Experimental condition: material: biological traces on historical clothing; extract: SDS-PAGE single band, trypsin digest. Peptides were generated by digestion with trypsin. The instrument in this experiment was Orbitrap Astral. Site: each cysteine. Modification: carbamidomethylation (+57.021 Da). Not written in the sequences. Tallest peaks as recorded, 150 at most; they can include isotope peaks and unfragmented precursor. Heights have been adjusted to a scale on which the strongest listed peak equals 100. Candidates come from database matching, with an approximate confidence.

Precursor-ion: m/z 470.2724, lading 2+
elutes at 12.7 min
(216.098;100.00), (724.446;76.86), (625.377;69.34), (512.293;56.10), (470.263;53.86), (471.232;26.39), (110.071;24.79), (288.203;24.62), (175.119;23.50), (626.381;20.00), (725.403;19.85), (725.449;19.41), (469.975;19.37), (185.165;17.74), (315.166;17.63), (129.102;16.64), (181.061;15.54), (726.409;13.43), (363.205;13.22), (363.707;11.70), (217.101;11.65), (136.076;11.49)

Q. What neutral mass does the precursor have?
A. First m/z − 1.00728, then × 2: 938.530 Da.

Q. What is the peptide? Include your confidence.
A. SQVISHIR, 99%

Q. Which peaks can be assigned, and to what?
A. 175.119: y1 | 288.203: y2 | 512.293: y4 | 625.377: y5 | 724.446: y6 | 216.098: b2 | 315.166: b3 | 110.071: H immonium | 217.101: b2 M+1 | 626.381: y5 M+1 | 725.449: y6 M+1

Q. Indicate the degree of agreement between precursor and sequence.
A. The error is +0.5 ppm, given a calculated m/z of 470.2722.

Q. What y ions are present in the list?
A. y1, y2, y4, y5 and y6.

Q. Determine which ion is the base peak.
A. The m/z 216.098 peak is b2, meaning the first 2 residues (SQ), charge 1+.

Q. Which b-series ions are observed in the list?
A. b2 and b3.